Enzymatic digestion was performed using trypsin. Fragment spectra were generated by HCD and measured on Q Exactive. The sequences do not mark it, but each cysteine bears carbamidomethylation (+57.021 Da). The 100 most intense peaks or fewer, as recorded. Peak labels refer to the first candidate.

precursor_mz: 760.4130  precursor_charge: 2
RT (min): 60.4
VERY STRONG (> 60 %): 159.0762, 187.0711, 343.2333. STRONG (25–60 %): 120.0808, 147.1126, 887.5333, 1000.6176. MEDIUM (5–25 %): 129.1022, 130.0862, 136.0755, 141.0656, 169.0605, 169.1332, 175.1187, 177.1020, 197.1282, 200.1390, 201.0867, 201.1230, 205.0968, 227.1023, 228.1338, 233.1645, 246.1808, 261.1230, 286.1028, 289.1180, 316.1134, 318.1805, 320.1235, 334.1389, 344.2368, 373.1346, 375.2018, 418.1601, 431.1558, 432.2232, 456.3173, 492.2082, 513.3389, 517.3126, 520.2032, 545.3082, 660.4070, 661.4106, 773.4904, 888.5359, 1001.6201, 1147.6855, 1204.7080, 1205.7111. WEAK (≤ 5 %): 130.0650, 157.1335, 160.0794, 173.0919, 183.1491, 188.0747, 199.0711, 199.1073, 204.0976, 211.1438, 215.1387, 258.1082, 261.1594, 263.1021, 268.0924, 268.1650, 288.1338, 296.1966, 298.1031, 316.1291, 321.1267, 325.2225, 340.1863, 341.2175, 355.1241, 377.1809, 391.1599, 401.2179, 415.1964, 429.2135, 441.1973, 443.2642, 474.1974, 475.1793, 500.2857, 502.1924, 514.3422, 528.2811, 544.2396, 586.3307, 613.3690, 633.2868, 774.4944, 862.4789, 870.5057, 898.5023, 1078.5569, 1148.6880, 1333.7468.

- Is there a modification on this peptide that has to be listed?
  No, nothing to report.

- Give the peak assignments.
  y1 +K 147.1126
y2 +V 246.1808
y3 +P 343.2333
y4 +L 456.3173
y5 +G 513.3389
y6 +F 660.4070
y7 +L 773.4904
y8 +N 887.5333
y9 +I 1000.6176
y10 +F 1147.6855
y11 +G 1204.7080
y12 +E 1333.7468
b2 +DA 187.0711
b3 +E 316.1134
b4 +G 373.1346
b5 +F 520.2032
b6 +I 633.2868
y1-H2O 129.1022
y1-NH3 130.0862
y3-H2O 325.2225
y8-NH3 870.5057
b2-H2O 169.0605
b3-H2O 298.1031
b4-H2O 355.1241
b5-H2O 502.1924
a2 159.0762
a5 492.2082
int PV-CO 169.1332
int AE-CO 173.0919
int GF-CO 177.1020
int LP-CO 183.1491
int PV 197.1282
int IN-CO 200.1390
int AE 201.0867
int GF 205.0968
int LP 211.1438
int IN 228.1338
int FI-CO 233.1645
int AEG 258.1082
int FI 261.1594
int GLP 268.1650
int EGF-H2O 316.1291
int GFI 318.1805
int EGF 334.1389
int INL 341.2175
int FIN 375.2018
int GFIN 432.2232
immonium F 120.0808
a2 isotope 160.0794
b2 isotope 188.0747
y3 isotope 344.2368
y5 isotope 514.3422
y6 isotope 661.4106
y7 isotope 774.4944
y8 isotope 888.5359
y9 isotope 1001.6201
y10 isotope 1148.6880
y11 isotope 1205.7111

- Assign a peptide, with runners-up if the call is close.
  - DAEGFINLFGLPVK [high, 99%]

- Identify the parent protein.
  Argininosuccinate synthase (argG, L7VSB5, Thermoclostridium stercorarium), residues 380 to 393.